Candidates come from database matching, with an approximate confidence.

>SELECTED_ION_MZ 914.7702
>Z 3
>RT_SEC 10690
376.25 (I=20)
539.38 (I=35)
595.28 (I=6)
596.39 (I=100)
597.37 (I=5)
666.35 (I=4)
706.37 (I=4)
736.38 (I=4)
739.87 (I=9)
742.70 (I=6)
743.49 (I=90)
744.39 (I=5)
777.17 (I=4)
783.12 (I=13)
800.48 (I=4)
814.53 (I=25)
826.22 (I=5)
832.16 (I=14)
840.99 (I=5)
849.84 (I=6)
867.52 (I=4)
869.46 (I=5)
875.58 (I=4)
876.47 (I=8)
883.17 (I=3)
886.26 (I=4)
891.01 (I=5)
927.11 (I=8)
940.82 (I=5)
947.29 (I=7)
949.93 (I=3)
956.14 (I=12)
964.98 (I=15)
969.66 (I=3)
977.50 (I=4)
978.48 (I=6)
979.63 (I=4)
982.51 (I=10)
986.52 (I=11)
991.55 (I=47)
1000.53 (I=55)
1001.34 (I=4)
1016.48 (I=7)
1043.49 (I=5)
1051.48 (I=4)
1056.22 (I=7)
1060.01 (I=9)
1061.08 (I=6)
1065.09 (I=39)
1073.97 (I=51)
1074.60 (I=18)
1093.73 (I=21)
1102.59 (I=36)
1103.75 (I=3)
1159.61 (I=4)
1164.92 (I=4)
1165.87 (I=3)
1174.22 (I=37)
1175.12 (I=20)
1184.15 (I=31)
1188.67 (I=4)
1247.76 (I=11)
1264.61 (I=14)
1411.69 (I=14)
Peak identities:
m/z 376.25: y1 +K(tmt)
m/z 539.38: y2 +Y
m/z 596.39: y3 +G
m/z 743.49: y4 +F
m/z 814.53: y5 +A
m/z 1159.61: y8 +DET
m/z 666.35: y10(2+) +GD
m/z 739.87: y11(2+) +F
m/z 1174.22: y18(2+)
m/z 783.12: y18(3+)
m/z 1247.76: y19(2+) +F
m/z 832.16: y19(3+)
m/z 1264.61: b10
m/z 1411.69: b11 +F
m/z 706.37: b11(2+)
m/z 849.84: b14(2+) +GDD
m/z 964.98: b16(2+) +ET
m/z 1000.53: b17(2+) +A
m/z 1073.97: b18(2+) +F
m/z 1102.59: b19(2+) +G
m/z 1184.15: b20(2+) +Y
m/z 840.99: b14-18(2+)
m/z 956.14: b16-18(2+)
m/z 991.55: b17-18(2+)
m/z 1065.09: b18-18(2+)
m/z 1093.73: b19-18(2+)
m/z 597.37: y3 iso1
m/z 744.39: y4 iso1
Match: TFFPEYTHQLFGDDETAFGYK(tmt)
Probability correct: 0.99
Also possible: -
Calculated monoisotopic mass: 2741.2852 Da | Bond coverage: 11 of 20 | Taxon: Homo sapiens | Stretches of unproven order: T1-F2, P4-L10, G12-D13, E15-T16

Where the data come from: The material is from Homo sapiens. Experimental condition: run type: fraction series; strain: Jurkat; material: cells; health: T-cell acute lymphoblastic leukemia cell line; time: 4 hours; tmt channels: vehicle (DMSO) x3, ALV1 1 µM, ALV2 1 µM; fraction: 8. Digestion enzyme: trypsin. Run on Orbitrap Fusion Lumos, fragmented with CID. Fragment tolerance: 0.5 m/z.